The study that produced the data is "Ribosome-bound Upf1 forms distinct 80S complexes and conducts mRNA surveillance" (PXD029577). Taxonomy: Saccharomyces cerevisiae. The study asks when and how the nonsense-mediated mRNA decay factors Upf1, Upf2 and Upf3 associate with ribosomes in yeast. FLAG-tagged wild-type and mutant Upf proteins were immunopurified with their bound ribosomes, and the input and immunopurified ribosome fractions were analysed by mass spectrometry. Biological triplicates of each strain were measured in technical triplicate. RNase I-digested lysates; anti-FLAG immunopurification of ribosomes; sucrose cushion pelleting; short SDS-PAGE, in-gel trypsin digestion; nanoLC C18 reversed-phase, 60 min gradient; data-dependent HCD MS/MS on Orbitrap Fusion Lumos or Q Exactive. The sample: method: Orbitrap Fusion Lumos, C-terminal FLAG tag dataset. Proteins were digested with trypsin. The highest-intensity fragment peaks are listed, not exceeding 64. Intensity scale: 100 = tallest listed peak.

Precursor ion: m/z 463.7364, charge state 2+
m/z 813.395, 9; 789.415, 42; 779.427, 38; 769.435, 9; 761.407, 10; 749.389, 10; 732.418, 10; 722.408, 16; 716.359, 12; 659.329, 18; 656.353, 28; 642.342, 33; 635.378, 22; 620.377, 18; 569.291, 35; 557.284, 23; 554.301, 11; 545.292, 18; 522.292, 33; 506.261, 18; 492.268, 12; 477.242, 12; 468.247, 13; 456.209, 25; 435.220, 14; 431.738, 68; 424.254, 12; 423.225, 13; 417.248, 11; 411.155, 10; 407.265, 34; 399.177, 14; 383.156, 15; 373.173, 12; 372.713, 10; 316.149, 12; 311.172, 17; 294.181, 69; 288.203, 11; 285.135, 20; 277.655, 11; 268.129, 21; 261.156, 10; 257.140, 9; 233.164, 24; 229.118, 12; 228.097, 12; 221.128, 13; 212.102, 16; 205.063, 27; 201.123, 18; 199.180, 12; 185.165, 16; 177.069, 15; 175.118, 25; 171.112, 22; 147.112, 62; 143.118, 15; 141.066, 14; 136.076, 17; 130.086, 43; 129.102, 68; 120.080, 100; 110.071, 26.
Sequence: M(ox)GSLDLFK (very high, 99%)
Mass error: +0.4 ppm
Explained intensity: 50%
Bond coverage: 7 of 7
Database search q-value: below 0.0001
From protein: ATP-dependent rRNA helicase RRP3 (RRP3, P38712)
Position in protein: 361-368
Protein's organism: Saccharomyces cerevisiae
Order not fixed by the main ion series: none
What each peak is: imm. F (120.080) | y1-H2O+ (129.102) | y1-NH3+ (130.086) | b2-CH4SO+ (141.066) | y1+ (147.112) | a2+ (177.069) | b2+ (205.063) | b3-CH4SO+ (228.097) | y2+ (294.181) | int SLD (316.149) | int GSLD (373.173) | y3+ (407.265) | precursor-CH4SO++ (431.738) | b5-CH4SO+ (456.209) | y4+ (522.292) | b6-CH4SO+ (569.291) | y5+ (635.378) | b7-CH4SO+ (716.359) | y6+ (722.408) | y7+ (779.427)